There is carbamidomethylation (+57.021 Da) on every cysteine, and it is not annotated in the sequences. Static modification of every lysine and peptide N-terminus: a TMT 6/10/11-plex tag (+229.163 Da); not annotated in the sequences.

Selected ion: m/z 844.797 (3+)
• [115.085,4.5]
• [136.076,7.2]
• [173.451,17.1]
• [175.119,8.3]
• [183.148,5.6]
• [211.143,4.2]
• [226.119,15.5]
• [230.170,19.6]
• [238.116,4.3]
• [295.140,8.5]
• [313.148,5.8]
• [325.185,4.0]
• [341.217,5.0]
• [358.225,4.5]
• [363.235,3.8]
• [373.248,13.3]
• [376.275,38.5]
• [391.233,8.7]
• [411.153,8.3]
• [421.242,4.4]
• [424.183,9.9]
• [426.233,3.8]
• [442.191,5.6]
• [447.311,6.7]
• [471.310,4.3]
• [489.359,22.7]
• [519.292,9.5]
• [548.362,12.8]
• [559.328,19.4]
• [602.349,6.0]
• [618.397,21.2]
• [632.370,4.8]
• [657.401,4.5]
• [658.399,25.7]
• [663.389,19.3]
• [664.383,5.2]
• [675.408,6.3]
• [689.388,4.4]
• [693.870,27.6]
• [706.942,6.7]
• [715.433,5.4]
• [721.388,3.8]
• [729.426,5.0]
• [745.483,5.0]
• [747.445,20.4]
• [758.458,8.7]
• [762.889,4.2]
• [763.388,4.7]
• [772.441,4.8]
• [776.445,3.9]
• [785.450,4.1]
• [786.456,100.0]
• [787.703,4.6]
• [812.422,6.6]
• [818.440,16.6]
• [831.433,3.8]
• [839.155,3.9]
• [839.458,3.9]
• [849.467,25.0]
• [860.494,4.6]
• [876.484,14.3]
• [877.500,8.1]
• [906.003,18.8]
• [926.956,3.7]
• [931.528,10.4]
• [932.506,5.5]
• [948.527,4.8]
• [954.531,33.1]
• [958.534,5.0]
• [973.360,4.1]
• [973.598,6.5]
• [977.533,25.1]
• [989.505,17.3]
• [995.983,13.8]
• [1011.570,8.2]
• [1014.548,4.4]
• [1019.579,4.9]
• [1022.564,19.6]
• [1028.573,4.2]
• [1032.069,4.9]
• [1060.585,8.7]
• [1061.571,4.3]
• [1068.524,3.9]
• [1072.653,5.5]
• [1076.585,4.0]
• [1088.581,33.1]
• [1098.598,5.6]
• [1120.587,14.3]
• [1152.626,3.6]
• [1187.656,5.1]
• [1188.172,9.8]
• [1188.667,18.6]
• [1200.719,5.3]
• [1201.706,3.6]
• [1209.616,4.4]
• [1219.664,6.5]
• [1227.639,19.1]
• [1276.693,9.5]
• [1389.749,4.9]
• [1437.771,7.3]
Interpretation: VCLLGCGVPTGLGAVWN[+0.9840]TAK
Confidence: 99%
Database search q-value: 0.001
Precursor neutral mass: 2531.369 Da
Order taken from the database: V1-C2, G5-C6, P9-L12
Fragment annotation: 230.170 (whole tag), 376.275 (y1), 447.311 (y2), 548.362 (y3), 602.349 (b3), 663.389 (y4), 715.433 (b4), 772.441 (y13²⁺), 849.467 (y5), 932.506 (b6), 948.527 (y6), 989.505 (b7), 1019.579 (y7), 1022.564 (y18²⁺), 1060.585 (a8), 1076.585 (y8), 1088.581 (b8)

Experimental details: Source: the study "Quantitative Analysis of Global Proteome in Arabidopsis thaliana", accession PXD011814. Sample source (organism): Arabidopsis thaliana. Digestion protease: trypsin. Fragmentation: HCD; instrument: Q Exactive.